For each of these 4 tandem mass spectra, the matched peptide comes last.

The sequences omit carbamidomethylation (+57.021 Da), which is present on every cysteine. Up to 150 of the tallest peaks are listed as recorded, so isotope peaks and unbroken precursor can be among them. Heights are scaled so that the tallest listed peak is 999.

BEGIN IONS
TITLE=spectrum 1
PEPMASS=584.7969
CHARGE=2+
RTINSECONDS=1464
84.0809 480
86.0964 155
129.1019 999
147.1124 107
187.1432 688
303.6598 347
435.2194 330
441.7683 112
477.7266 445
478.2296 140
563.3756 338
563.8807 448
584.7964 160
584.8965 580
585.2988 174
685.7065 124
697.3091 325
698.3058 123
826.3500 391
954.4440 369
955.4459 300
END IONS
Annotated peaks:
m/z 147.11: y(1)+ +K
m/z 435.22: y(5)+
m/z 697.31: y(7)+ +FD
m/z 826.35: y(8)+ +E
m/z 954.44: y(9)+ +K
m/z 477.73: y(9)++
m/z 129.10: y(1)-H2O+
m/z 187.14: a(2)+
m/z 84.08: immonium K-NH3
m/z 86.10: immonium L/I
m/z 478.23: y(9)++ M+1
m/z 955.45: y(9)+ M+1
Sequence: TLKEFDSGSGK
Probability correct: 0.99
Molecular formula: C50H81N13O19
Theoretical neutral mass: 1167.5772 Da
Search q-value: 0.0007

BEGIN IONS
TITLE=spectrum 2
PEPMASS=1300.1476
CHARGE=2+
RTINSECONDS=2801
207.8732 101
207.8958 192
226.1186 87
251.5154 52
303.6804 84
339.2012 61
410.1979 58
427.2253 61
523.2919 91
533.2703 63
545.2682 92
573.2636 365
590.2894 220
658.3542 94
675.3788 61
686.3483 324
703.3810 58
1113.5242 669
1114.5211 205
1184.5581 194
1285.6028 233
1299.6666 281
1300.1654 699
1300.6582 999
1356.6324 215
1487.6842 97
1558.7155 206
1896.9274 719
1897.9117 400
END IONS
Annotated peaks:
m/z 1113.52: y(9)+
m/z 1184.56: y(10)+ +A
m/z 1285.60: y(11)+ +T
m/z 1356.63: y(12)+ +A
m/z 1487.68: y(13)+ +M
m/z 1558.72: y(14)+ +A
m/z 1896.93: y(17)+ +PQI
m/z 533.27: b(5)+
m/z 590.29: b(6)+ +G
m/z 703.38: b(7)+ +I
m/z 573.26: b(6)-NH3+
m/z 686.35: b(7)-NH3+
m/z 675.38: a(7)+
m/z 226.12: PQ internal
m/z 339.20: IPQ internal
m/z 1114.52: y(9)+ M+1
Sequence: IYANAGIPQIAMATAPEYTQQGYK
Probability correct: 0.90
Molecular formula: C117H179N29O36S
Theoretical neutral mass: 2598.2788 Da
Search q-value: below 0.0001

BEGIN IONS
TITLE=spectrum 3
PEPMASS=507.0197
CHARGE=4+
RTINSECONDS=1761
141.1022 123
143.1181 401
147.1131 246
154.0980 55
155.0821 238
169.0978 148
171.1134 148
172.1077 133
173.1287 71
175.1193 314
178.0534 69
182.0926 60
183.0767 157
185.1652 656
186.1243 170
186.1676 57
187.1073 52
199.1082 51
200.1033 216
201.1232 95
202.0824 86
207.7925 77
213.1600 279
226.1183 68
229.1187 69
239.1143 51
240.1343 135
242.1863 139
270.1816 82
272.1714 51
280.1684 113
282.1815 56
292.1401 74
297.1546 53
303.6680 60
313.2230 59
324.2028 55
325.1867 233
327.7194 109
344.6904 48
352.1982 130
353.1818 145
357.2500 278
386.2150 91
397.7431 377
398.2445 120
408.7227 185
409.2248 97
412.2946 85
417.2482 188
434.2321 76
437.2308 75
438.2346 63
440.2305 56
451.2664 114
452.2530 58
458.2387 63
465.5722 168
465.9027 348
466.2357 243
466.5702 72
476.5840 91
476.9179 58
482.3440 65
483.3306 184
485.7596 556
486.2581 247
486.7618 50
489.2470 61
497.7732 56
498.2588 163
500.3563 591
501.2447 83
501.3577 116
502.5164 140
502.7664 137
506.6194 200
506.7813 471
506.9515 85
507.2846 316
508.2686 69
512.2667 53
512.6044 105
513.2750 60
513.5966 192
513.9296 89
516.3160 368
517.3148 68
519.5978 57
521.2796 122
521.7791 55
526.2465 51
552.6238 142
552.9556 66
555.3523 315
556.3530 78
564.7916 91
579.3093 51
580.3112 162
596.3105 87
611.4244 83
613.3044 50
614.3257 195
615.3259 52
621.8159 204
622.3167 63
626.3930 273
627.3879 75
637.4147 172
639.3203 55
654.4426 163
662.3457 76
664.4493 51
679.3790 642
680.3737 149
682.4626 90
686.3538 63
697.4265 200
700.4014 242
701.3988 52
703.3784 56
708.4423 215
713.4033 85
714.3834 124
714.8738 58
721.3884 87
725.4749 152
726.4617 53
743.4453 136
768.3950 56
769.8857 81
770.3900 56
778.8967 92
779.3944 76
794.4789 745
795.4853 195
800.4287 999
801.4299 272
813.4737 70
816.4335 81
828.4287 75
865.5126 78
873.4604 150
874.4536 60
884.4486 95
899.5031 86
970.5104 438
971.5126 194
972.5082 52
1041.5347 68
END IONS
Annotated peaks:
m/z 175.12: y(1)+ +R
m/z 417.25: y(3)+ +IE
m/z 516.32: y(4)+ +V
m/z 679.38: y(5)+ +Y
m/z 816.43: y(6)+ +H
m/z 408.72: y(6)++
m/z 873.46: y(7)+ +G
m/z 437.23: y(7)++
m/z 970.51: y(8)+ +P
m/z 485.76: y(8)++
m/z 521.28: y(9)++ +A
m/z 564.79: y(10)++ +S
m/z 621.82: y(11)++ +N
m/z 714.38: y(13)++ +GK
m/z 476.58: y(13)+++
m/z 778.90: y(14)++ +E
m/z 519.60: y(14)+++
m/z 828.43: y(15)++ +V
m/z 552.62: y(15)+++
m/z 200.10: b(2)+ +QA
m/z 662.35: y(5)-NH3+
m/z 512.27: y(9)-H2O++
m/z 613.30: y(11)-NH3++
m/z 769.89: y(14)-H2O++
m/z 182.09: b(2)-H2O+
m/z 183.08: b(2)-NH3+
m/z 239.11: b(3)-H2O+
m/z 352.20: b(4)-H2O+
m/z 353.18: b(4)-NH3+
m/z 451.27: b(5)-H2O+
m/z 452.25: b(5)-NH3+
m/z 580.31: b(6)-H2O+
m/z 596.31: b(13)-H2O++
m/z 172.11: a(2)+
m/z 502.52: precursor-H2O++++
m/z 502.77: precursor-NH3++++
m/z 226.12: APG internal
m/z 270.18: GLV internal
m/z 292.14: PGH internal
m/z 409.22: y(6)++ M+1
m/z 476.92: y(13)+++ M+1
m/z 486.26: y(8)++ M+1
m/z 486.76: y(8)++ M+2
m/z 517.31: y(4)+ M+1
m/z 521.78: y(9)++ M+1
m/z 552.96: y(15)+++ M+1
m/z 622.32: y(11)++ M+1
m/z 770.39: y(14)-H2O++ M+1
m/z 779.39: y(14)++ M+1
m/z 971.51: y(8)+ M+1
m/z 972.51: y(8)+ M+2
Sequence: QAGLVEGKNSAPGHYVIER
Probability correct: 0.99
Molecular formula: C88H141N27O28
Theoretical neutral mass: 2024.0439 Da
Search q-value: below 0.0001

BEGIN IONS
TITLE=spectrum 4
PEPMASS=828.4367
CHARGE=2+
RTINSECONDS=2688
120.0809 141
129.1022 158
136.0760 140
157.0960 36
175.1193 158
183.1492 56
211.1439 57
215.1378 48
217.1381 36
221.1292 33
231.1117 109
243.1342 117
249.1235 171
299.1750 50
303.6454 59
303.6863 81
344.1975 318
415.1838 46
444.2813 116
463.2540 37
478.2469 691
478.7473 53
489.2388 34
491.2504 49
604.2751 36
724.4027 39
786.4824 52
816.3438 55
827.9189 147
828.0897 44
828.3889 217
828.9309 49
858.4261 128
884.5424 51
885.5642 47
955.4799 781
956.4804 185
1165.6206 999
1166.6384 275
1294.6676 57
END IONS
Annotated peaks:
m/z 175.12: y(1)+ +R
m/z 858.43: y(8)+
m/z 955.48: y(9)+ +P
m/z 478.25: y(9)++
m/z 1165.62: y(11)+ +PL
m/z 1294.67: y(12)+ +E
m/z 249.12: b(2)+ +FT
m/z 491.25: b(4)+ +IE
m/z 231.11: b(2)-H2O+
m/z 344.20: b(3)-H2O+
m/z 221.13: a(2)+
m/z 463.25: a(4)+
m/z 183.15: PL-CO internal
m/z 211.14: PL internal
m/z 215.14: TI internal
m/z 243.13: IE internal
m/z 120.08: immonium F
m/z 478.75: y(9)++ M+1
m/z 956.48: y(9)+ M+1
Sequence: FTIEPLPPEASAIDR
Probability correct: 0.90
Molecular formula: C75H118N18O24
Theoretical neutral mass: 1654.8566 Da
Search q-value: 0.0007

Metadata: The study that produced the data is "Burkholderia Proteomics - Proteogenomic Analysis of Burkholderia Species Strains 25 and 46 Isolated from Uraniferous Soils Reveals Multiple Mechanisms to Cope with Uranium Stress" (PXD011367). Biological source: Burkholderia sp. H5.7(2011). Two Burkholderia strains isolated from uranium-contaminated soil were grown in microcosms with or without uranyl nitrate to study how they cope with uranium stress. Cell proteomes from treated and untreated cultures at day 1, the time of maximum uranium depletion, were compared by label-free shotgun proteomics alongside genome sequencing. Sample details: strain: SRS-46; genome: SAMN08567954; material: cells; treatment: uranyl nitrate; dose: 1000 µM uranium; time: 1 day; medium: 4 M medium with 0.04% yeast extract. The enzyme used for digestion was trypsin. Instrument: Q Exactive.